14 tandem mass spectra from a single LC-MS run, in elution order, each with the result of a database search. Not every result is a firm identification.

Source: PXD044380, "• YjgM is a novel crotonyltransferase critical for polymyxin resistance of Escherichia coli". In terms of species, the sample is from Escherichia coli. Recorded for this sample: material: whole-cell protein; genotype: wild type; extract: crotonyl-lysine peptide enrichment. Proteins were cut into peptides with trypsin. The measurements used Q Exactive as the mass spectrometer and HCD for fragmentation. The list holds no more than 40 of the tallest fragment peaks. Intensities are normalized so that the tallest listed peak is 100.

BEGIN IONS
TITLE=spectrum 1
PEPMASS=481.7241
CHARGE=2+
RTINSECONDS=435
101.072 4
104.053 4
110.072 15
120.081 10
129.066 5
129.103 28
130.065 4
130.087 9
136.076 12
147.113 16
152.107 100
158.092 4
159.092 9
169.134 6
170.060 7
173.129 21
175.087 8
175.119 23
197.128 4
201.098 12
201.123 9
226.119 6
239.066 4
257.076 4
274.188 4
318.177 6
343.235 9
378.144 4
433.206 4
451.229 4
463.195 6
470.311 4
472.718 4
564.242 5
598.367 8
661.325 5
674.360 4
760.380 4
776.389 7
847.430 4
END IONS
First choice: WK(+68.03)M(+15.99)DGNK
Confidence in the match: probable, 90%
Fragment assignments:
imm M: 104.05
y1-H2O: 129.10
y1-NH3: 130.09
y1: 147.11
imm W: 159.09
y3: 318.18
y4: 433.21
precursor-H2O++: 472.72

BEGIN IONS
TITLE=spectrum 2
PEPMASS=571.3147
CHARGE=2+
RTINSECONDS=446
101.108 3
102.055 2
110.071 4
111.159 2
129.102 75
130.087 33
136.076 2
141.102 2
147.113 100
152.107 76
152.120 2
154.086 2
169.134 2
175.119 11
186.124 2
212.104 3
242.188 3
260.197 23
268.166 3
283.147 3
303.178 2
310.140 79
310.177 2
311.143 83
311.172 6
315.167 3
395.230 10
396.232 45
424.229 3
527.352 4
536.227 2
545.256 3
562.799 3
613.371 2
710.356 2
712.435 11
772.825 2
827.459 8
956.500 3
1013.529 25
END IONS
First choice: unidentified

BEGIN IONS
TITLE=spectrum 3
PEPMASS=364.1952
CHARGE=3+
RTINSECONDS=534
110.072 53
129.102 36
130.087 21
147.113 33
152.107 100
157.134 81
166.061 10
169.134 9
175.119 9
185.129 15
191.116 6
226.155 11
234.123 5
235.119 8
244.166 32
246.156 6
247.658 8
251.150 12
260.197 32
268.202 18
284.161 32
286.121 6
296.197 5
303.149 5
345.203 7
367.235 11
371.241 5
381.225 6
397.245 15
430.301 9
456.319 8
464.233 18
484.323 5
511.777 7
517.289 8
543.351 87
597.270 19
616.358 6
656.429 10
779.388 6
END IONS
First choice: (-17.03)-QLRLGSYDR
Confidence in the match: likely, 75%
Fragment assignments:
y1: 175.12
b3++: 191.12
b4++: 247.66
b3: 381.23

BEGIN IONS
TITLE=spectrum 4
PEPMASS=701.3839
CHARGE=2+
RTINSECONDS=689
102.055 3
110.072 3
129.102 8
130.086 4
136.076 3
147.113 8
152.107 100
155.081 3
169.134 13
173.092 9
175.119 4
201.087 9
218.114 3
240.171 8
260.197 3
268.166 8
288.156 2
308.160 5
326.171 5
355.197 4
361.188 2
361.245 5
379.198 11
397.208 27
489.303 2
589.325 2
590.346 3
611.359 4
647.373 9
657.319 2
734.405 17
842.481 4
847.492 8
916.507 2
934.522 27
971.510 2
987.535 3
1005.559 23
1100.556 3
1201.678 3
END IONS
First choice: AEK(+68.03)ASLSGTQTIK
Confidence in the match: confident, 99%
Fragment assignments:
imm E: 102.06
y1-H2O: 129.10
y1-NH3: 130.09
y1: 147.11
a2: 173.09
b2: 201.09
K(+68.03)A-CO internal: 240.17
y2: 260.20
K(+68.03)A internal: 268.17
SLS internal: 288.16
b6-NH3++: 326.17
K(+68.03)AS internal: 355.20
y3: 361.25
b3-H2O: 379.20
b3: 397.21
y4: 489.30
y5: 590.35
y6: 647.37
y7: 734.41
y8: 847.49
y9-H2O: 916.51
y9: 934.52
y10: 1005.56
y11: 1201.68

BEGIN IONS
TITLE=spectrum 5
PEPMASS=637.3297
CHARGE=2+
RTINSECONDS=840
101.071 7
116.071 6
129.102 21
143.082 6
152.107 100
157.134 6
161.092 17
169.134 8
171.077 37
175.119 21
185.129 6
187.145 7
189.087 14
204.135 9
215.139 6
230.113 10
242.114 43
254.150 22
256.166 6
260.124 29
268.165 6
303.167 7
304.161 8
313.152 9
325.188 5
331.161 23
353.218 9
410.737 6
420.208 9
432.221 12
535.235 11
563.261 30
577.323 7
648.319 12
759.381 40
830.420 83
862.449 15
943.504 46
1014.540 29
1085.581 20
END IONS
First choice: TSAALAK(+68.03)MQER
Confidence in the match: confident, 99%
Fragment assignments:
imm Q: 101.07
AA internal: 143.08
AL-CO internal: 157.13
a2: 161.09
b2-H2O: 171.08
y1: 175.12
AL internal: 185.13
b2: 189.09
SAA internal: 230.11
b3-H2O: 242.11
AAL internal: 256.17
b3: 260.12
AK(+68.03) internal: 268.17
a4: 303.17
y2: 304.16
b4-H2O: 313.15
b4: 331.16
y3: 432.22
y4: 563.26
y5: 759.38
y6: 830.42
y7: 943.50
y8: 1014.54
y9: 1085.58

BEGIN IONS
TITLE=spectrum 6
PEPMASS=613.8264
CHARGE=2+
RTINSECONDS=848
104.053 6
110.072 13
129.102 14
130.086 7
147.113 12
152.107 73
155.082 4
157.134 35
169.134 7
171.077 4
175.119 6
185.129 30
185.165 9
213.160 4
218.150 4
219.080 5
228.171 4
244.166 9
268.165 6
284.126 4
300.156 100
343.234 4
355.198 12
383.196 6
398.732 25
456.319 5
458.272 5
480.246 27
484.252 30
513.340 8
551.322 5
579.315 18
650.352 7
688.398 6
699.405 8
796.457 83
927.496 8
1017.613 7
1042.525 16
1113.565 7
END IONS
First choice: LADMPGEK(+68.03)VAK
Confidence in the match: confident, 99%
Fragment assignments:
imm M: 104.05
y1-H2O: 129.10
y1-NH3: 130.09
y1: 147.11
PG internal: 155.08
a2: 157.13
b2: 185.13
y2: 218.15
PGE internal: 284.13
b3: 300.16
GEK(+68.03) internal: 383.20
y7++: 398.73
PGEK(+68.03) internal: 480.25
y4: 513.34
PGEK(+68.03)V internal: 579.32
PGEK(+68.03)VA internal: 650.35
y6: 699.41
y7: 796.46
y8: 927.50
y9: 1042.53
y10: 1113.57

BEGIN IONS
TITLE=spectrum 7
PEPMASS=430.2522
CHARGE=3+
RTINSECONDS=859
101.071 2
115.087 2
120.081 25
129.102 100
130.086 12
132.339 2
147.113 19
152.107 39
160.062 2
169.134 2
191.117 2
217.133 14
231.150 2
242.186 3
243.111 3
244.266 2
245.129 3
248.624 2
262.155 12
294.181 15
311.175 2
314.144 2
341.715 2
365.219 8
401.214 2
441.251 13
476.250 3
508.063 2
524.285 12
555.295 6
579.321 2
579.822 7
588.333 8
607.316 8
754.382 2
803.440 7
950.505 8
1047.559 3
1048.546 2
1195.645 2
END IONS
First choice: IKPFK(+68.03)NQAFK
Confidence in the match: confident, 99%
Fragment assignments:
imm Q: 101.07
imm F: 120.08
y1-H2O: 129.10
y1-NH3: 130.09
y1: 147.11
b2: 242.19
y2: 294.18
NQA internal: 314.14
b5++: 341.72
y3: 365.22
PFK(+68.03) internal: 441.25
y4-NH3: 476.25
y8++: 524.29
PFK(+68.03)N internal: 555.30
y9-NH3++: 579.82
y9++: 588.33
y5: 607.32
PFK(+68.03)NQA internal: 754.38
y6: 803.44
y7: 950.51
y8: 1047.56

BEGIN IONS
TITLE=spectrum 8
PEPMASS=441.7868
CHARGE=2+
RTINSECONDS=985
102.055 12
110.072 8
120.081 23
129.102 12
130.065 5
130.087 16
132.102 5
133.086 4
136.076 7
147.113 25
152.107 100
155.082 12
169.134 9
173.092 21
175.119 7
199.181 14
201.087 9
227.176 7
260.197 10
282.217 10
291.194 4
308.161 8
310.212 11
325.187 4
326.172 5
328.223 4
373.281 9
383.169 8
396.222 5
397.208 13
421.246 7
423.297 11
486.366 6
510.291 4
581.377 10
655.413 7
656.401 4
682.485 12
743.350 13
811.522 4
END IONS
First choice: AEK(+68.03)ILIK
Confidence in the match: confident, 99%
Fragment assignments:
imm E: 102.06
y1-H2O: 129.10
y1-NH3: 130.09
y1: 147.11
a2: 173.09
b2: 201.09
y2: 260.20
y3: 373.28
b3: 397.21
K(+68.03)IL internal: 423.30
y4: 486.37
b4: 510.29
y5: 682.49
y6: 811.52

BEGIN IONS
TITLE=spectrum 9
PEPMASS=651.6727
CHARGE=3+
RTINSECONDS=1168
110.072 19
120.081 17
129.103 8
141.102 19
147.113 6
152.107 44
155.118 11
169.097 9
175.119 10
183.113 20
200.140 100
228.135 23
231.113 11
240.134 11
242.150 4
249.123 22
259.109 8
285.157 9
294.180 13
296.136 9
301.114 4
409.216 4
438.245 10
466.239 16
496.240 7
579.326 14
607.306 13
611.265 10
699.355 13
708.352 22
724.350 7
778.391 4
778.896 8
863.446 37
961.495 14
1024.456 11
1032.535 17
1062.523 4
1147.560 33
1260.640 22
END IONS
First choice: NIGISAHIDAGK(+68.03)TTTTER
Confidence in the match: confident, 99%
Fragment assignments:
imm H: 110.07
y1: 175.12
a2: 200.14
b2: 228.14
b3: 285.16
SAH internal: 296.14
y5: 607.31
y12++: 699.36
y6: 708.35
y14++: 778.39
y16++: 863.45
y8: 961.50
y9: 1032.54
y10: 1147.56
y11: 1260.64

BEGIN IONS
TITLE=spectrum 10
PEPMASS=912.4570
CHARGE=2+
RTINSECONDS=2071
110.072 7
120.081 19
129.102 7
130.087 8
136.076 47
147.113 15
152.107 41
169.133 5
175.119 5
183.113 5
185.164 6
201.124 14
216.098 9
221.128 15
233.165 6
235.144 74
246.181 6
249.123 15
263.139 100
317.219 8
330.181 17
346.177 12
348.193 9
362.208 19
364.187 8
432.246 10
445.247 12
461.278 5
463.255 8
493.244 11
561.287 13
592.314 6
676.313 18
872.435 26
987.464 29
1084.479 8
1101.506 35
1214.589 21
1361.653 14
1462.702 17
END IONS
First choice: VYVTFLNDK(+68.03)DEDAVK
Confidence in the match: confident, 99%
Fragment assignments:
imm F: 120.08
y1-H2O: 129.10
y1-NH3: 130.09
imm Y: 136.08
y1: 147.11
VT-H2O internal: 183.11
VT internal: 201.12
TF-CO internal: 221.13
a2: 235.14
y2: 246.18
TF internal: 249.12
b2: 263.14
y3: 317.22
VTF-H2O internal: 330.18
YVT-H2O internal: 346.18
VTF internal: 348.19
b3: 362.21
YVT internal: 364.19
y4: 432.25
b4-H2O: 445.25
VTFL internal: 461.28
b4: 463.26
y5: 561.29
b5-H2O: 592.31
y6: 676.31
y7: 872.44
y8: 987.46
y9-NH3: 1084.48
y9: 1101.51
y10: 1214.59
y11: 1361.65
y12: 1462.70

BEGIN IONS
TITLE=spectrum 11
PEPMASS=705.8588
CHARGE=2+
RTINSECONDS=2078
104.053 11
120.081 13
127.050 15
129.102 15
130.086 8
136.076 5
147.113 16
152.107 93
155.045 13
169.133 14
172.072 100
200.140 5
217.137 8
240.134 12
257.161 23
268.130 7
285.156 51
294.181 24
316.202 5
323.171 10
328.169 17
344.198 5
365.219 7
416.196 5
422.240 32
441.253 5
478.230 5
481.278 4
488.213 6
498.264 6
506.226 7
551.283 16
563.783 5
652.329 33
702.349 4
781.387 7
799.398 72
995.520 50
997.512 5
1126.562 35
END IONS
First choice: GNIMK(+68.03)FTEGAFK
Confidence in the match: confident, 99%
Fragment assignments:
imm M: 104.05
imm F: 120.08
y1-H2O: 129.10
y1-NH3: 130.09
y1: 147.11
b2-NH3: 155.05
b2: 172.07
a3: 257.16
b3-NH3: 268.13
b3: 285.16
y2: 294.18
K(+68.03)F-CO internal: 316.20
MK(+68.03) internal: 328.17
K(+68.03)F internal: 344.20
y3: 365.22
b4: 416.20
y4: 422.24
IMK(+68.03) internal: 441.25
y8++: 498.26
y5: 551.28
y9++: 563.78
y6: 652.33
y7-H2O: 781.39
y7: 799.40
y8: 995.52
y9: 1126.56

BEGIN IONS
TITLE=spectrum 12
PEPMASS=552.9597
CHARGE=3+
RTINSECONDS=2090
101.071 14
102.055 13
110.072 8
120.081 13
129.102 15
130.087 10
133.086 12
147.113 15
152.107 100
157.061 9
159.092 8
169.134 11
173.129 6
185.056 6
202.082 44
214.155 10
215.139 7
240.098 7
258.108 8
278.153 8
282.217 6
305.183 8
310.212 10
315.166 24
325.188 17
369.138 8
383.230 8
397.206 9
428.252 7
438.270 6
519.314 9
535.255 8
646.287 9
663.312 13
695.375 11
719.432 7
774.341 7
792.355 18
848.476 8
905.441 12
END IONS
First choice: SNIIK(+68.03)QLEQEQMK
Confidence in the match: confident, 99%
Fragment assignments:
imm Q: 101.07
imm E: 102.06
y1-H2O: 129.10
y1-NH3: 130.09
y1: 147.11
b2-NH3: 185.06
b2: 202.08
y2: 278.15
b3: 315.17
b4: 428.25
IK(+68.03)Q internal: 438.27
y4: 535.26
y5-NH3: 646.29
y5: 663.31
y6-H2O: 774.34
y6: 792.36
y7: 905.44

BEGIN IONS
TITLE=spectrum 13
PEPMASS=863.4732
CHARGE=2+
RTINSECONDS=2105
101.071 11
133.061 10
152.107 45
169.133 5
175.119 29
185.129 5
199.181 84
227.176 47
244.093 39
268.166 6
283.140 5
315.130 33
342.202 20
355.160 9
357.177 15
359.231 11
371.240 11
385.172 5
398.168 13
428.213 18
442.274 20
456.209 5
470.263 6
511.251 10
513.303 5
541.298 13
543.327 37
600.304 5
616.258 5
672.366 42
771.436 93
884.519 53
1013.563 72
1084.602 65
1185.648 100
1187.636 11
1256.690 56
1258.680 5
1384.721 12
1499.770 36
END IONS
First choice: LIDQATAEIVETAK(+68.03)R
Confidence in the match: confident, 99%
Fragment assignments:
imm Q: 101.07
y1: 175.12
a2: 199.18
b2: 227.18
DQ internal: 244.09
AK(+68.03) internal: 268.17
DQA internal: 315.13
b3: 342.20
IDQ internal: 357.18
y2: 371.24
IDQA internal: 428.21
y3: 442.27
b4: 470.26
a5: 513.30
b5: 541.30
y4: 543.33
y5: 672.37
y6: 771.44
y7: 884.52
y8: 1013.56
y9: 1084.60
y10: 1185.65
y11: 1256.69
y13: 1499.77

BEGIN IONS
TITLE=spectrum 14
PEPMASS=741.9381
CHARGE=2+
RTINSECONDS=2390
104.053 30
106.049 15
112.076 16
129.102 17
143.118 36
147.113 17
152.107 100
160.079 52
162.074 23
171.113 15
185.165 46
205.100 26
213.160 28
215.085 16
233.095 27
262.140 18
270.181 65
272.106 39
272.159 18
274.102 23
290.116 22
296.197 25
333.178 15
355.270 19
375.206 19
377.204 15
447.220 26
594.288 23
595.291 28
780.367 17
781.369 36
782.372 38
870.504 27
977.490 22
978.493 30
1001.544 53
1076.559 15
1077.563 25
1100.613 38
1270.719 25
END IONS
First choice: LVGLVMTEK(+68.03)GVLR
Confidence in the match: probable, 90%
Fragment assignments:
imm M: 104.05
a2: 185.17
b2: 213.16
b3: 270.18
y7: 870.50
y8: 1001.54
y9: 1100.61
y11: 1270.72